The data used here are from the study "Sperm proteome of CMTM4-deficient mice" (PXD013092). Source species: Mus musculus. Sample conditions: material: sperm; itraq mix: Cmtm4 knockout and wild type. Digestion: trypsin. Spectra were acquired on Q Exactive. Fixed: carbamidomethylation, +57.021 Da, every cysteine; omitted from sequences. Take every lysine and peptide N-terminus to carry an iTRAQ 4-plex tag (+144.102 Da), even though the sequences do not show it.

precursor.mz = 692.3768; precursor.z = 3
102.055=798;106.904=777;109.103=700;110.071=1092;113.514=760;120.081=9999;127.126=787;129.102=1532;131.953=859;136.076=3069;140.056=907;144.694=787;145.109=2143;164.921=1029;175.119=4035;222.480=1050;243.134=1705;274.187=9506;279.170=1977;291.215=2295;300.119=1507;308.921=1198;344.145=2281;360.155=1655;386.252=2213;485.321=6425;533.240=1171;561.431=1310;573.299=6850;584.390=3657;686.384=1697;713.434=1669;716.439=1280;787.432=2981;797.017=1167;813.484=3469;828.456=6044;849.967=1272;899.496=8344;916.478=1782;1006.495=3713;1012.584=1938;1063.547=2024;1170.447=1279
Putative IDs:
1. AGLVVEDALFETLPSDVR, probability 0.99
Backbone bonds with an ion: 13 of 17 | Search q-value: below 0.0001 | From protein: Volume-regulated anion channel subunit LRRC8C (Lrrc8c, Q8R502) | Protein positions: 780-797 | Taxon: Mus musculus | Neutral mass: 2074.109 Da
Assigned peaks: y(1)+ 175.119 | y(2)+ 274.187 | y(5)+ 573.299 | y(6)+ 686.384 | y(7)+ 787.432 | y(8)+ 916.478 | y(9)+ 1063.547 | b(3)+ 386.252 | b(4)+ 485.321 | b(5)+ 584.390 | b(6)+ 713.434 | b(7)+ 828.456 | b(8)+ 899.496 | b(9)+ 1012.584 | internal PSD 300.119 | internal VED 344.145 | imm(E) 102.055 | imm(F) 120.081 | tag ion 145.109